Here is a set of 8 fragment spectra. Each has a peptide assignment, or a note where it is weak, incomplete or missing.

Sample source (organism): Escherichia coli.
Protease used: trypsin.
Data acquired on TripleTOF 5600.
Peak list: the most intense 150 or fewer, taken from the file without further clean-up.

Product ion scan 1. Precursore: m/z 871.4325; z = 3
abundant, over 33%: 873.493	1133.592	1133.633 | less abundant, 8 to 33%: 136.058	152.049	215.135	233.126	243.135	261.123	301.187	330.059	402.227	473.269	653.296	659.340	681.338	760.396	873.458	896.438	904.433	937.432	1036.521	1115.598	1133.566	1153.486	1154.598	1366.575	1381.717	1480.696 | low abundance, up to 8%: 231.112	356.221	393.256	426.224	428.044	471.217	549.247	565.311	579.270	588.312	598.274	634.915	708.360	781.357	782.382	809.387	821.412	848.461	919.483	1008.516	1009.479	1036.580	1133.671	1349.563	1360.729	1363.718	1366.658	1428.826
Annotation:
m/z 301.19: y3 +GPK
m/z 402.23: y4 +T
m/z 473.27: y5 +A
m/z 588.31: y6 +D
m/z 659.34: y7 +A
m/z 760.40: y8 +T
m/z 873.46: y9 +I
m/z 1036.52: y10 +Y
m/z 1133.59: y11 +P
m/z 1360.73: y13 +NL
m/z 243.14: b2 +IE
m/z 356.22: b3 +L
m/z 1153.49: b10
m/z 1366.58: b12 +VN
m/z 1115.60: y11-H2O
m/z 1349.56: b12-NH3
m/z 1381.72: b13-H3PO4
m/z 215.14: a2
m/z 261.12: int(PY)
Candidates, best first:
  IELSS(ph)AQQTDVNLPYITADATGPK (confidence 0.50)
  IELS(ph)SAQQTDVNLPYITADATGPK (confidence 0.30)
  IELSSAQQT(ph)DVNLPYITADATGPK (confidence 0.15)

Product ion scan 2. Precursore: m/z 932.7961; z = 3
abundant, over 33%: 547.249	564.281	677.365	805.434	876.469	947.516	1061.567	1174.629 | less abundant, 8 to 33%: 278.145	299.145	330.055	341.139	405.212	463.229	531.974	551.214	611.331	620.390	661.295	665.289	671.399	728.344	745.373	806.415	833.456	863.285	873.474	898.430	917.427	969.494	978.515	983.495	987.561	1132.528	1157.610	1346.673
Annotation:
m/z 564.28: y4
m/z 677.37: y5 +I
m/z 805.43: y6 +Q
m/z 876.47: y7 +A
m/z 947.52: y8 +A
m/z 1174.63: y10 +LN
m/z 405.21: b3 +LYQ
m/z 917.43: b8
m/z 1132.53: b10 +TN
m/z 547.25: y4-NH3
m/z 1157.61: y10-NH3
Candidates, best first:
  LYQPQDATTNPS(ph)LILNAAQIPEYR (confidence 0.85)
  something unlisted (confidence 0.15)

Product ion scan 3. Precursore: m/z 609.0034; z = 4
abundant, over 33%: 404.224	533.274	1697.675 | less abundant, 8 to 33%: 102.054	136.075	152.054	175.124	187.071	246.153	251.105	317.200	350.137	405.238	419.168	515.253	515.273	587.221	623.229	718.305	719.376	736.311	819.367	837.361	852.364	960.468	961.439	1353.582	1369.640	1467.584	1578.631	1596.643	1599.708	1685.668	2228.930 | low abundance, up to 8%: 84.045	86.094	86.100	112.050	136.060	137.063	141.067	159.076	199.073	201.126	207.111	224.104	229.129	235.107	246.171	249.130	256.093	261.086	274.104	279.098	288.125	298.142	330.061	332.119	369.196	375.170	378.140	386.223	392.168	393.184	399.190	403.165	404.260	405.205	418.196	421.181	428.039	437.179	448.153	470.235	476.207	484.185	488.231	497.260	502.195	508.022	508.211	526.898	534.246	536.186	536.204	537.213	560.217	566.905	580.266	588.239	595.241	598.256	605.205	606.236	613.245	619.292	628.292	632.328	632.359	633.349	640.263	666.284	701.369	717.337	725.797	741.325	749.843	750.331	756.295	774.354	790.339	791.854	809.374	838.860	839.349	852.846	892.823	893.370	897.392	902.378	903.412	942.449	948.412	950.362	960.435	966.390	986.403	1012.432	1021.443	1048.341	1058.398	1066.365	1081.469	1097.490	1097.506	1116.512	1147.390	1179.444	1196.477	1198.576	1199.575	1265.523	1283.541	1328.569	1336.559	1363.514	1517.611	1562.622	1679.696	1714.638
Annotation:
m/z 246.15: y2 +AR
m/z 404.22: y4 +SA
m/z 533.27: y5 +E
m/z 632.33: y6 +V
m/z 719.38: y7 +S
m/z 1058.40: y10 +GS(ph)D
m/z 1467.58: y14
m/z 1596.64: y15 +E
m/z 1697.68: y16 +T
m/z 187.07: b2 +AD
m/z 350.14: b3 +Y
m/z 536.20: b5 +AD
m/z 623.23: b6 +S
m/z 736.31: b7 +L
m/z 837.36: b8 +T
m/z 966.39: b9 +E
m/z 1714.64: b16
m/z 229.13: y2-NH3
m/z 515.25: y5-H2O
m/z 701.37: y7-H2O
m/z 903.41: y9-H3PO4
m/z 960.44: y10-H3PO4
m/z 1097.49: y11-H3PO4
m/z 640.26: y12-NH3++
m/z 628.29: y13-H3PO4++
m/z 725.80: y14-NH3++
m/z 1578.63: y15-H2O
m/z 749.84: y15-H3PO4++
m/z 1599.71: y16-H3PO4
m/z 1679.70: y16-H2O
m/z 2228.93: y21-H2O
m/z 332.12: b3-H2O
m/z 403.17: b4-H2O
m/z 718.31: b7-H2O
m/z 819.37: b8-H2O
m/z 948.41: b9-H2O
m/z 892.82: b17-NH3++
m/z 159.08: a2
m/z 207.11: int(YA-CO)
m/z 235.11: int(YA)
m/z 251.11: int(DY-CO)
m/z 256.09: int(ADS-H2O)
m/z 274.10: int(ADS)
m/z 279.10: int(DY)
m/z 84.05: imm(E-H2O)
m/z 86.09: imm(L/I)
m/z 102.05: imm(E)
m/z 136.08: imm(Y)
Candidates, best first:
  ADYADSLTENGTHGS(ph)DSVESAAR (confidence 0.65)
  ADYADSLTENGTHGSDS(ph)VESAAR (confidence 0.35)

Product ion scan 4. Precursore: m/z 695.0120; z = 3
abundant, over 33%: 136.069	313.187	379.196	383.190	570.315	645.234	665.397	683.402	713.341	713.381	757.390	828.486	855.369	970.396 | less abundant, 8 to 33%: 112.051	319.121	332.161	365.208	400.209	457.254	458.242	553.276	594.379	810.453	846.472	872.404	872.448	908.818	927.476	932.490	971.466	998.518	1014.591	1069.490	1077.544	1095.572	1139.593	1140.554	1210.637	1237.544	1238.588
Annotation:
m/z 645.23: y5
m/z 855.37: y7 +PL
m/z 970.40: y8 +D
m/z 1237.54: y11 +PAV
m/z 313.19: b3 +QIA
m/z 570.32: b6 +SLG
m/z 683.40: b7 +I
m/z 846.47: b8 +Y
m/z 757.39: y7-H3PO4
m/z 379.20: y7-H3PO4++
m/z 872.40: y8-H3PO4
m/z 971.47: y9-H3PO4
m/z 872.45: y17-H3PO4++
m/z 383.19: b4-NH3
m/z 665.40: b7-H2O
m/z 1210.64: b12-H2O
m/z 332.16: int(YPA)
Candidates, best first:
  QIASLGIYPAVDPLDSTS(ph)R (confidence 0.40)
  QIASLGIYPAVDPLDS(ph)TSR (confidence 0.40)
  QIASLGIYPAVDPLDST(ph)SR (confidence 0.15)

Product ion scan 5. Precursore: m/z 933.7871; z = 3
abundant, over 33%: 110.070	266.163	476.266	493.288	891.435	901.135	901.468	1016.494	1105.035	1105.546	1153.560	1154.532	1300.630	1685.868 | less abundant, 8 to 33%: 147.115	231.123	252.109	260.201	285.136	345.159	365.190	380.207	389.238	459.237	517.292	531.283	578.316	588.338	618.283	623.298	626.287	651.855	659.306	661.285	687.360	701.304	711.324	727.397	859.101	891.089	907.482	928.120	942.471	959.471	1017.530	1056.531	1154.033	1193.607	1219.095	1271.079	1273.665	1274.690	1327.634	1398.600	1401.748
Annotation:
m/z 147.12: y1 +K
m/z 260.20: y2 +I
m/z 389.24: y3 +E
m/z 517.29: y4 +Q
m/z 588.34: y5 +A
m/z 1398.60: y13
m/z 1154.03: y21++
m/z 891.09: y24+++ +HNL
m/z 266.16: b2 +KH
m/z 380.21: b3 +N
m/z 493.29: b4 +L
m/z 727.40: b6 +PH
m/z 578.32: b10++
m/z 1401.75: b12 +FV
m/z 1685.87: b14 +FH
m/z 959.47: y10-H3PO4
m/z 1016.49: y11-H3PO4
m/z 1153.56: y12-H3PO4
m/z 1300.63: y13-H3PO4
m/z 1056.53: y20-H3PO4++
m/z 1105.04: y21-H3PO4++
m/z 1327.63: y24-NH3++
m/z 476.27: b4-NH3
m/z 891.44: b16-H2O++
m/z 901.14: prec-H3PO4+++
m/z 928.12: prec-NH3+++
m/z 252.11: int(HN)
m/z 285.14: int(FH)
m/z 110.07: imm(H)
m/z 901.47: prec-H3PO4+++ isotope
m/z 1105.55: y21-H3PO4++ isotope
m/z 1154.53: y21++ isotope
Candidates, best first:
  KHNLPHNSLNFVFHGGSGS(ph)TAQEIK (confidence 0.45)
  KHNLPHNSLNFVFHGGS(ph)GSTAQEIK (confidence 0.30)
  KHNLPHNSLNFVFHGGSGST(ph)AQEIK (confidence 0.20)

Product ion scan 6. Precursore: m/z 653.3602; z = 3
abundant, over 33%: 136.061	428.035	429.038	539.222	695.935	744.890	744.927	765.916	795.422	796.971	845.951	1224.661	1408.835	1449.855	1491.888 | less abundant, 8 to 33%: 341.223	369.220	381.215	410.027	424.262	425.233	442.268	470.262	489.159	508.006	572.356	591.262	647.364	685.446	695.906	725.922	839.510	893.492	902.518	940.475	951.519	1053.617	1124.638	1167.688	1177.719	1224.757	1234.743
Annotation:
m/z 572.36: y5
m/z 685.45: y6 +L
m/z 795.42: y15++
m/z 845.95: y16++ +T
m/z 902.52: y17++ +L
m/z 369.22: b4
m/z 470.26: b5 +T
m/z 695.91: y14-H3PO4++
m/z 1491.89: y15-H3PO4
m/z 796.97: y16-H3PO4++
m/z 893.49: y17-H2O++
m/z 341.22: a4
m/z 442.27: a5
m/z 647.36: prec-H2O+++
Candidates, best first:
  GPLTTPVGGGIRS(ph)LNVALR (confidence 0.55)
  GPLTT(ph)PVGGGIRSLNVALR (confidence 0.35)

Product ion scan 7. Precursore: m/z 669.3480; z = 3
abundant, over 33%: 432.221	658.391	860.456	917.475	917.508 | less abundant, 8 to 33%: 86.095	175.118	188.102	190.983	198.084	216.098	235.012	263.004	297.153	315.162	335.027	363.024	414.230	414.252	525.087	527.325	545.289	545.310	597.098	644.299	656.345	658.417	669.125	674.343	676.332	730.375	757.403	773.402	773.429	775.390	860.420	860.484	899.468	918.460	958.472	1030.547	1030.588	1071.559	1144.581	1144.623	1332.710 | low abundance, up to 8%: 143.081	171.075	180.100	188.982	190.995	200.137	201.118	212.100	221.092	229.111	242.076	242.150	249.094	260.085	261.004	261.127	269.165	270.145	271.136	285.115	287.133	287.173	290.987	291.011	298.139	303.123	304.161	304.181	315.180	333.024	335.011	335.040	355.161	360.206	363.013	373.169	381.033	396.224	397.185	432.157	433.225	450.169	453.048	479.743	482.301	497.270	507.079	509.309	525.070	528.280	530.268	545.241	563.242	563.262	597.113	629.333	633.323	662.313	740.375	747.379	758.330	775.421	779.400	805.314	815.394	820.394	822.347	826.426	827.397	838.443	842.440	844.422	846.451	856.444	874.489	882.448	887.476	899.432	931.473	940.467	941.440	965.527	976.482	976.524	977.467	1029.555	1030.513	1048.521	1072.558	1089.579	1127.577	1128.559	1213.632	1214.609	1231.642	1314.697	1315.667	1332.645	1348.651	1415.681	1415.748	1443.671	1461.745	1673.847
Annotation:
m/z 175.12: y1 +R
m/z 304.16: y2 +E
m/z 432.22: y3 +Q
m/z 545.31: y4 +I
m/z 658.39: y5 +L
m/z 773.40: y6 +D
m/z 860.46: y7 +S
m/z 917.48: y8 +G
m/z 1030.55: y9 +L
m/z 1144.58: y10 +N
m/z 1231.64: y11 +S
m/z 846.45: y15++
m/z 216.10: b2 +NT
m/z 315.16: b3 +V
m/z 414.23: b4 +V
m/z 527.33: b5 +I
m/z 674.34: b6 +M(ox)
m/z 775.39: b7 +T
m/z 976.48: b9 +SN
m/z 1089.58: b10 +L
m/z 1348.65: b13 +GSD
m/z 1461.75: b14 +L
m/z 287.13: y2-NH3
m/z 528.28: y4-NH3
m/z 842.44: y7-H2O
m/z 899.47: y8-H2O
m/z 1127.58: y10-NH3
m/z 1213.63: y11-H2O
m/z 1214.61: y11-NH3
m/z 1315.67: y12-NH3
m/z 1673.85: y15-H2O
m/z 198.08: b2-H2O
m/z 297.15: b3-H2O
m/z 298.14: b3-NH3
m/z 396.22: b4-H2O
m/z 509.31: b5-H2O
m/z 656.35: b6-H2O
m/z 757.40: b7-H2O
m/z 844.42: b8-H2O
m/z 958.47: b9-H2O
m/z 1071.56: b10-H2O
m/z 1128.56: b11-H2O
m/z 188.10: a2
m/z 287.17: a3
m/z 242.15: int(IQ)
m/z 261.13: int(IM(ox))
m/z 373.17: int(LGSD)
m/z 450.17: int(M(ox)TSN)
m/z 86.10: imm(L/I)
m/z 433.23: y3 isotope
m/z 1072.56: b10-H2O isotope
Candidates, best first:
  NTVVIM(ox)TSNLGSDLIQER (confidence 0.99)

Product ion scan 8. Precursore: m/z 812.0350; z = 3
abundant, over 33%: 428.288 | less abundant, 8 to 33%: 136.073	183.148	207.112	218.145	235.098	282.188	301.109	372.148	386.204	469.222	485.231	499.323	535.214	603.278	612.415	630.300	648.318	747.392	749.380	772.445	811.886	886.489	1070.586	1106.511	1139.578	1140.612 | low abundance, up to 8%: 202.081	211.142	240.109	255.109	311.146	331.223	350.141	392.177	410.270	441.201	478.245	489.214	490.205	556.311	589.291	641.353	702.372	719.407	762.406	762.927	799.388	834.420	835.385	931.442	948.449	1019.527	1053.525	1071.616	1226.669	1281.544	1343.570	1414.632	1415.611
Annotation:
m/z 428.29: y4
m/z 499.32: y5 +A
m/z 612.42: y6 +L
m/z 772.45: y7 +C(cam)
m/z 886.49: y8 +N
m/z 1415.61: y12
m/z 535.21: b5
m/z 948.45: b9
m/z 1106.51: b11 +AS
m/z 1070.59: y10-H3PO4
m/z 630.30: b6-H2O
m/z 207.11: a2
m/z 489.21: int(TNC(cam)L)
Candidates, best first:
  YAGQDIVSNASC(cam)T(ph)TNC(cam)LAPLAK (confidence 0.55)
  YAGQDIVSNASC(cam)TT(ph)NC(cam)LAPLAK (confidence 0.20)
  YAGQDIVSNAS(ph)C(cam)TTNC(cam)LAPLAK (confidence 0.15)